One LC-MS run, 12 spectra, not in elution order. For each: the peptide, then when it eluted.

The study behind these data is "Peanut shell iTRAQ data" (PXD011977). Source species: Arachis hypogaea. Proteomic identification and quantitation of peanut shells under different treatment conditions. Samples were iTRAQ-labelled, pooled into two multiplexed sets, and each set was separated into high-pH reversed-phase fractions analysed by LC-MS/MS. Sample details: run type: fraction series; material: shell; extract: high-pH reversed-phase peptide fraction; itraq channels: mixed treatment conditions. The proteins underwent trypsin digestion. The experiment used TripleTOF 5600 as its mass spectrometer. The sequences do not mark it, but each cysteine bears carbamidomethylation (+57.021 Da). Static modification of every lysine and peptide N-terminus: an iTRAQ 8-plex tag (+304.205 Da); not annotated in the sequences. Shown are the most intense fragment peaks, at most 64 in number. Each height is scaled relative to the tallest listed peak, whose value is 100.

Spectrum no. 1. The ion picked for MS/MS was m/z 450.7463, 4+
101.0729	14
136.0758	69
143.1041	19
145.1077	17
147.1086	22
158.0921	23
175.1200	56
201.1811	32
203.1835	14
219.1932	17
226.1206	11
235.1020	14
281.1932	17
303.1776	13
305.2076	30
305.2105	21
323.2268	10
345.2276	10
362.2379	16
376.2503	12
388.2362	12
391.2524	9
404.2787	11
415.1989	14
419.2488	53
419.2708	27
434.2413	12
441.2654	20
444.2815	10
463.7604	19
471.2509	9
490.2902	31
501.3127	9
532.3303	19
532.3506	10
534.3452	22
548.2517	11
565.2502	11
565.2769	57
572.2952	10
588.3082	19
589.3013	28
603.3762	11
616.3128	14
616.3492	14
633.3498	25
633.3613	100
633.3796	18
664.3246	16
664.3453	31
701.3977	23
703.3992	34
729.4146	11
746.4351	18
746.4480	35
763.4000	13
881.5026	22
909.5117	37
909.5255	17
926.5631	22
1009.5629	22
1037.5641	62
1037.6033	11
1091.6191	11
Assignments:
  175.1200 y1 +R
  303.1776 y2 +Q
  565.2769 y4 +DF
  664.3453 y5 +V
  763.4000 y6 +V
  633.3613 b3 +RGD
  746.4480 b4 +L
  909.5117 b5 +Y
  1037.5641 b6 +Q
  158.0921 y1-NH3
  548.2517 y4-NH3
  501.3127 b2-NH3
  729.4146 b4-NH3
  136.0758 imm Y
Likeliest peptide: RGDLYQVVDFQR
Posterior probability: 99%
Elution time: 20.1 minutes

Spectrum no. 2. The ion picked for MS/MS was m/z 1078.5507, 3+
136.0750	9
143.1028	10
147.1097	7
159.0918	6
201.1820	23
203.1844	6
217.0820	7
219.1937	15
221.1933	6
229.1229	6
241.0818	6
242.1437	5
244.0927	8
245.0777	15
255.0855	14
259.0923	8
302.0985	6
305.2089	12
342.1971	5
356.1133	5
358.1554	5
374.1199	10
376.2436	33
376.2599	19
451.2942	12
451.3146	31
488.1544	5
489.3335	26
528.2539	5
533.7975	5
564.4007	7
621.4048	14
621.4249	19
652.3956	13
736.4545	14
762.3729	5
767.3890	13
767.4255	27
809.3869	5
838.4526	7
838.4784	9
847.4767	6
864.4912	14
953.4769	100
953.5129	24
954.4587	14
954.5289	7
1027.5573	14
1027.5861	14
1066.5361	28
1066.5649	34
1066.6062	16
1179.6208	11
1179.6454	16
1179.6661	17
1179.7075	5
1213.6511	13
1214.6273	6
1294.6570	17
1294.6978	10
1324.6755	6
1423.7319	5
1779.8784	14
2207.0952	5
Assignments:
  451.3146 y1 +K
  564.4007 y2 +L
  621.4249 y3 +G
  736.4545 y4 +D
  1027.5861 y6 +YQ
  1213.6511 y7 +W
  376.2436 b1 +A
  489.3335 b2 +L
  652.3956 b3 +Y
  767.4255 b4 +D
  838.4526 b5 +A
  953.4769 b6 +D
  1066.5649 b7 +L
  1179.6661 b8 +L
  1294.6978 b9 +D
  1423.7319 b10 +E
  1779.8784 b13 +ENI
  2207.0952 b16 +LQW
  847.4767 y5-NH3
  1324.6755 y8-NH3
  217.0820 int(DE-CO)
  241.0818 int(EE-H2O)
  244.0927 int(EN)
  245.0777 int(DE)
  259.0923 int(EE)
  302.0985 int(DAD)
  374.1199 int(DEE)
  136.0750 imm Y
  159.0918 imm W
Likeliest peptide: ALYDADLLDEENILQWYQDGLK
Posterior probability: 99%
Elution time: 56.2 minutes

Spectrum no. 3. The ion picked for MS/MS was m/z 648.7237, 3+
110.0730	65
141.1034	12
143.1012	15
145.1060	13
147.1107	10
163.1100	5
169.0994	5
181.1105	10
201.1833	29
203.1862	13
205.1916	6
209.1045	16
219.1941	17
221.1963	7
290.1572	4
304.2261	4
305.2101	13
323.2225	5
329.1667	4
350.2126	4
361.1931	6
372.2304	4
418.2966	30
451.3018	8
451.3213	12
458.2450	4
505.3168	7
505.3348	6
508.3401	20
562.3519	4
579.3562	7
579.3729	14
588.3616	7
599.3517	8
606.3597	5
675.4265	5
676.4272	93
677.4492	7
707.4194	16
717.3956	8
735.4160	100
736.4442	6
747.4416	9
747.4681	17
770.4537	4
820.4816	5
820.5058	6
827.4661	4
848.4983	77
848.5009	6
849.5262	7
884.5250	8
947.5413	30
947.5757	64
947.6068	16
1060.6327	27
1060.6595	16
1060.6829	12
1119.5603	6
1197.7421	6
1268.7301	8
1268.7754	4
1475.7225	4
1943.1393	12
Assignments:
  451.3213 y1 +K
  508.3401 y2 +G
  579.3729 y3 +A
  676.4272 y4 +P
  747.4681 y5 +A
  884.5250 y6 +H
  418.2966 b1 +L
  505.3348 b2 +S
  735.4160 b4 +TE
  848.5009 b5 +I
  947.5757 b6 +V
  1060.6595 b7 +I
  599.3517 b8^2+ +H
  1268.7301 b9 +A
  747.4416 b12^2+ +PAG
  562.3519 y3-NH3
  588.3616 b3-H2O
  717.3956 b4-H2O
  707.4194 a4
  820.5058 a5
  209.1045 int(HA)
  110.0730 imm H
  305.2101 tag ion
Likeliest peptide: LSTEIVIHAPAGK
Posterior probability: 99%
Elution time: 19.1 minutes

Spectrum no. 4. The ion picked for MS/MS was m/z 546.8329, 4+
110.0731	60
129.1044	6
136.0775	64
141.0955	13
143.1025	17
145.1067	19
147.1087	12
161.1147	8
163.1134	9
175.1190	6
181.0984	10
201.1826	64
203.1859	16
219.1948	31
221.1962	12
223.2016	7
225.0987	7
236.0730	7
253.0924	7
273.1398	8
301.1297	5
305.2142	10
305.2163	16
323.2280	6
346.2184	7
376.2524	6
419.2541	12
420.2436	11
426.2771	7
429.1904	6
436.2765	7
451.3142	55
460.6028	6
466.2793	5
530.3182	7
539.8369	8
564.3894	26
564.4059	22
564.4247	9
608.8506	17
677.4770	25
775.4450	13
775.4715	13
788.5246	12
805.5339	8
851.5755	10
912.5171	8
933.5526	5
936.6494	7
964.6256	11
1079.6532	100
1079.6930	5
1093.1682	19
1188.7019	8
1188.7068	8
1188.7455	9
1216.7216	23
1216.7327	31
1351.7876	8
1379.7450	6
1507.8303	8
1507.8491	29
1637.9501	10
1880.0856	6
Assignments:
  451.3142 y1 +K
  564.4059 y2 +L
  677.4770 y3 +I
  805.5339 y4 +Q
  419.2541 b1 +N
  426.2771 b2^2+ +K
  964.6256 b3 +L
  1079.6532 b4 +D
  1216.7216 b5 +H
  608.8506 b5^2+
  460.6028 b6^3+ +Y
  1507.8491 b7 +Q
  788.5246 y4-NH3
  936.6494 a3
  253.0924 int(DH)
  110.0731 imm H
  136.0775 imm Y
Likeliest peptide: NKLDHYQILK
Posterior probability: 99%
Elution time: 13.2 minutes

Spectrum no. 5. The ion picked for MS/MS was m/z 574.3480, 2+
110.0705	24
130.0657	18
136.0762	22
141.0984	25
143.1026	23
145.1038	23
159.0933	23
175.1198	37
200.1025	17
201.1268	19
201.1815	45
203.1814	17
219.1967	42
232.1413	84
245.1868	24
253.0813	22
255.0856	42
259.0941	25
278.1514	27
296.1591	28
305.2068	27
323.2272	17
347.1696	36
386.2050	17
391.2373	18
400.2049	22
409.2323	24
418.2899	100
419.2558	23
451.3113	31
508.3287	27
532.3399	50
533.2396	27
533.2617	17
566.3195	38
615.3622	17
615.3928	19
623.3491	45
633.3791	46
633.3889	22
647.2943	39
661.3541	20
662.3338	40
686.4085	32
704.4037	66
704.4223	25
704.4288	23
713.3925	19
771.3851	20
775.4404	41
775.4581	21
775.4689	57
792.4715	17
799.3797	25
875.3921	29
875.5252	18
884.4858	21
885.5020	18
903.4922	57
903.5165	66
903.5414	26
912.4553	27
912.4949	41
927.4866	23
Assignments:
  245.1868 y2 +IL
  418.2899 b1 +L
  532.3399 b2 +N
  633.3889 b3 +T
  704.4223 b4 +A
  775.4581 b5 +A
  903.5165 b6 +Q
  713.3925 y7-NH3
  686.4085 b4-H2O
  885.5020 b6-H2O
  875.5252 a6
Likeliest peptide: LNTAAQIL
Posterior probability: 98%
Elution time: 32.0 minutes

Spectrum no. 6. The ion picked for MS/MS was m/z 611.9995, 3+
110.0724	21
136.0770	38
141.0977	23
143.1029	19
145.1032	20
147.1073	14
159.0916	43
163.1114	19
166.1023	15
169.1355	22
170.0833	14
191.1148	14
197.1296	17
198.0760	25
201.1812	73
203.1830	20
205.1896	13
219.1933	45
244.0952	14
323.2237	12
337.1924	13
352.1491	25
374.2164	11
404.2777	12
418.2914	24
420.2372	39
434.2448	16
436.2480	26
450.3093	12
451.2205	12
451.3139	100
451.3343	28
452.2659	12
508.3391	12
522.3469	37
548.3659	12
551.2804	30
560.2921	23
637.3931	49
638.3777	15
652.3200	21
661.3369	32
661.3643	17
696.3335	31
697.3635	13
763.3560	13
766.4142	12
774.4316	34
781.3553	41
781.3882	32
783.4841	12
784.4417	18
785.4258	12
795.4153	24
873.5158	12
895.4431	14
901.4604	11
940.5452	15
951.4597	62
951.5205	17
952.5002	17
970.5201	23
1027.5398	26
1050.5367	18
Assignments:
  451.3139 y1 +K
  637.3931 y2 +W
  784.4417 y3 +F
  940.5452 y5 +GV
  436.2480 b1 +M
  551.2804 b2 +D
  652.3200 b3 +T
  781.3553 b4 +E
  951.4597 b6 +IG
  1050.5367 b7 +V
  763.3560 b4-H2O
  159.0916 imm W
Likeliest peptide: MDTEIGVFWK
Posterior probability: 99%
Elution time: 37.3 minutes

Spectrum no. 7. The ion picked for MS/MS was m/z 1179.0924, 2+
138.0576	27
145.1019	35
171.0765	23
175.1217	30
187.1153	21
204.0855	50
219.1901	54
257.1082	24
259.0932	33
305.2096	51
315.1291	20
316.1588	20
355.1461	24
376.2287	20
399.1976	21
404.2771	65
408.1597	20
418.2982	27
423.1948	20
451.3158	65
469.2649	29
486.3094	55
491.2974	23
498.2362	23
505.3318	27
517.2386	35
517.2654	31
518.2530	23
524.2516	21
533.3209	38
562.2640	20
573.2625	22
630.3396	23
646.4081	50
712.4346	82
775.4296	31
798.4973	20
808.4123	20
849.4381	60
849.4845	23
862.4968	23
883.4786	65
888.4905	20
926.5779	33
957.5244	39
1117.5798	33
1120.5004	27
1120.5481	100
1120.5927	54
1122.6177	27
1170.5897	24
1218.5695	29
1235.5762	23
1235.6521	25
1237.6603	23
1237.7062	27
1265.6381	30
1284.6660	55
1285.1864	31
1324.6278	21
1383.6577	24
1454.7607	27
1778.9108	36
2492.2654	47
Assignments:
  175.1217 y1 +R
  486.3094 y4 +PLT
  849.4381 y7 +FSE
  1120.5481 y10 +GVD
  1235.5762 y11 +D
  404.2771 b1 +V
  533.3209 b2 +E
  646.4081 b3 +I
  862.4968 b5 +ES
  1122.6177 b7 +LF
  1237.6603 b8 +D
  1218.5695 y11-NH3
  505.3318 a2
  1170.5897 parent-NH3^2+
  305.2096 tag ion
Likeliest peptide: VEIESLFDGVDFSEPLTR
Posterior probability: 99%
Elution time: 53.9 minutes

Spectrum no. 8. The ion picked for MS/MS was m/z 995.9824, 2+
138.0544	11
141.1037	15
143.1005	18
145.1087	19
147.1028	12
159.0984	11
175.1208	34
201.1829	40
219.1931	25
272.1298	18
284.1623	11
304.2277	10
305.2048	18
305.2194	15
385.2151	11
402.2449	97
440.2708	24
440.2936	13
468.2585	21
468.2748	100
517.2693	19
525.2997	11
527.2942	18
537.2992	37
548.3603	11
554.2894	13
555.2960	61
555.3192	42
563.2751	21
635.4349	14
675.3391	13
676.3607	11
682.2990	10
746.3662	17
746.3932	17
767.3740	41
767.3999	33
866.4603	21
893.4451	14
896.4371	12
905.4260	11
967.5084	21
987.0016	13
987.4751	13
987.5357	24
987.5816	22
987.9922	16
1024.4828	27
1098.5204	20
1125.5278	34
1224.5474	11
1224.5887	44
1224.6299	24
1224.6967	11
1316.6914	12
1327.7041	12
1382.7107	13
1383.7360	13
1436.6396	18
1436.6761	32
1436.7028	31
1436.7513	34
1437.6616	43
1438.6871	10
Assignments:
  175.1208 y1 +R
  402.2449 y3 +LN
  517.2693 y4 +D
  675.3391 y6 +SA
  746.3662 y7 +A
  893.4451 y8 +F
  1024.4828 y9 +M
  1125.5278 y10 +T
  563.2751 y10^2+
  1224.5887 y11 +V
  1436.6761 y13 +PD
  468.2748 b1 +Y
  767.3999 b4 +SPD
  866.4603 b5 +V
  967.5084 b6 +T
  385.2151 y3-NH3
  537.2992 b2-H2O
  987.0016 parent-H2O^2+
  987.4751 parent-NH3^2+
Likeliest peptide: YSPDVTMFASADLNR
Posterior probability: 99%
Elution time: 31.5 minutes

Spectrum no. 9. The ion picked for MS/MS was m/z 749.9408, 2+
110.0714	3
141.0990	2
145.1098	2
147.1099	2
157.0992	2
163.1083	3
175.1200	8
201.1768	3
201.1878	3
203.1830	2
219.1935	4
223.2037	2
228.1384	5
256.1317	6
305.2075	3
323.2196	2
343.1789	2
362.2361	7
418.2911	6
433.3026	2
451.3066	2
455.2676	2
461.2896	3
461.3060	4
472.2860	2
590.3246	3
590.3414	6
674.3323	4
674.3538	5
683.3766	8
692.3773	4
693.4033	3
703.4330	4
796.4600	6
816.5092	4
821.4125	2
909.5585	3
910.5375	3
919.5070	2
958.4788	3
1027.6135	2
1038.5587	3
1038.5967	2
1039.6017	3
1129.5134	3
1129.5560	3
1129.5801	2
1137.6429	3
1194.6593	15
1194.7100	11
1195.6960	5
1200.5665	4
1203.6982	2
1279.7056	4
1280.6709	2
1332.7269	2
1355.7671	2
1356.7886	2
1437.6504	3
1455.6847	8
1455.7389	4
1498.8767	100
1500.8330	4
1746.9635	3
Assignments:
  175.1200 y1 +R
  472.2860 y4 +PVT
  683.3766 y6 +PN
  796.4600 y7 +I
  909.5585 y8 +I
  1038.5967 y9 +E
  1137.6429 y10 +V
  362.2361 b1 +G
  461.3060 b2 +V
  590.3414 b3 +E
  703.4330 b4 +I
  816.5092 b5 +I
  1027.6135 b7 +PN
  455.2676 y4-NH3
  433.3026 a2
Likeliest peptide: GVEIIPNPVTR
Posterior probability: 99%
Elution time: 20.4 minutes

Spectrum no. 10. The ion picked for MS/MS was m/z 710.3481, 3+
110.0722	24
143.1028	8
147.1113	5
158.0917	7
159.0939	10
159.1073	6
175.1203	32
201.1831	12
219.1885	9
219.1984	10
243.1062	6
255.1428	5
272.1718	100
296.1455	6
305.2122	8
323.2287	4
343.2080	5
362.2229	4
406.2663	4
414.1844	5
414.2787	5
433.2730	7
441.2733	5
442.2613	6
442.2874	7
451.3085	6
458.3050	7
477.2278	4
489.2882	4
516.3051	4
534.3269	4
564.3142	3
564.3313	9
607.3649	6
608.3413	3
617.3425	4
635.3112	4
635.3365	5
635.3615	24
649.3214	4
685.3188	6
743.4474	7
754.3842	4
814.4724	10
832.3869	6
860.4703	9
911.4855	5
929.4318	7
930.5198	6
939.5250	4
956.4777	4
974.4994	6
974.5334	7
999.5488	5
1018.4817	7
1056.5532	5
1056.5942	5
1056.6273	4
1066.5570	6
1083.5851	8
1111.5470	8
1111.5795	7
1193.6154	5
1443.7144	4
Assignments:
  175.1203 y1 +R
  272.1718 y2 +P
  685.3188 y7
  832.3869 y8 +F
  1018.4817 y9 +W
  406.2663 b1 +T
  564.3313 b3 +TG
  635.3615 b4 +A
  860.4703 b6 +PQ
  974.5334 b7 +N
  1111.5795 b8 +H
  649.3214 b9^2+ +W
  929.4318 b15^2+
  158.0917 y1-NH3
  255.1428 y2-NH3
  489.2882 b2-H2O
  1083.5851 a8
  110.0722 imm H
  159.0939 imm W
  305.2122 tag ion
Likeliest peptide: TTGAPQNHWFGPSGDPR
Posterior probability: 99%
Elution time: 12.9 minutes

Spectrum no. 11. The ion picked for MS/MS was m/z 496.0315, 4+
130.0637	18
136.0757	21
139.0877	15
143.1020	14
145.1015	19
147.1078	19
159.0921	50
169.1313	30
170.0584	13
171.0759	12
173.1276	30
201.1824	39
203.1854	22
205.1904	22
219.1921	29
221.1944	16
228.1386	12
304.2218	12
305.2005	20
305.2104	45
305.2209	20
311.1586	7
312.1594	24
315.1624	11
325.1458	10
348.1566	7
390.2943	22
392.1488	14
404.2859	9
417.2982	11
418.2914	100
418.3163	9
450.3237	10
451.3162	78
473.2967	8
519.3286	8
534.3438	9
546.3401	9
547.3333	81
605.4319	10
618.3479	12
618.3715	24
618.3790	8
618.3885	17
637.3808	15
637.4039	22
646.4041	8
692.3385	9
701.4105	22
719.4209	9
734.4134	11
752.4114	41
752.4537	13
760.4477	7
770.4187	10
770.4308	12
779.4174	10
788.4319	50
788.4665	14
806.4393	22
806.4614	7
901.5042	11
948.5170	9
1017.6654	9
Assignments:
  451.3162 y1 +K
  637.4039 y2 +W
  752.4114 y3 +D
  418.2914 b1 +L
  547.3333 b2 +E
  618.3790 b3 +A
  719.4209 b4 +T
  806.4614 b5 +S
  734.4134 y3-H2O
  701.4105 b4-H2O
  788.4319 b5-H2O
  390.2943 a1
  315.1624 int(SIN)
  159.0921 imm W
  305.2104 tag ion
Likeliest peptide: LEATSINPVDWK
Posterior probability: 99%
Elution time: 32.4 minutes

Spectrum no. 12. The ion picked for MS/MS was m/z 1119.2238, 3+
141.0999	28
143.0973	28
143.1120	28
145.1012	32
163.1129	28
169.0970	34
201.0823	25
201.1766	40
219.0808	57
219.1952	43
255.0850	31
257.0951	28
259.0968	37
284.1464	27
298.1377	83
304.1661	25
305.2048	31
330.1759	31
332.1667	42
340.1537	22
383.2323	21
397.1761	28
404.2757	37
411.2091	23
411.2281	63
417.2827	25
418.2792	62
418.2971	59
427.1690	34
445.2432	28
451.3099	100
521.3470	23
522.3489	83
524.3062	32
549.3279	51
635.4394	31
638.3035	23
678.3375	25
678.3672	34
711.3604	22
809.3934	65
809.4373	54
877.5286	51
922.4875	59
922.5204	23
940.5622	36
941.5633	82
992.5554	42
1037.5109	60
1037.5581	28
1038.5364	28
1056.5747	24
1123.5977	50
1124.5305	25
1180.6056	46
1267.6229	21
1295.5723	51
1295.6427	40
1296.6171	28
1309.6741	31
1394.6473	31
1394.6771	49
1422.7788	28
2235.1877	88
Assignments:
  451.3099 y1 +K
  522.3489 y2 +A
  635.4394 y3 +I
  877.5286 y5 +NQ
  992.5554 y6 +D
  1123.5977 y7 +M
  1309.6741 y9 +AD
  1422.7788 y10 +L
  418.2971 b1 +I
  549.3279 b2 +M
  678.3672 b3 +E
  922.5204 b5 +MI
  1037.5109 b6 +D
  1124.5305 b7 +S
  1295.6427 b9 +GN
  1394.6771 b10 +V
  521.3470 a2
  1267.6229 a9
  298.1377 int(EPA)
Likeliest peptide: IMEMIDSGNVEPAELLADMDNQIAK
Posterior probability: 99%
Elution time: 59.2 minutes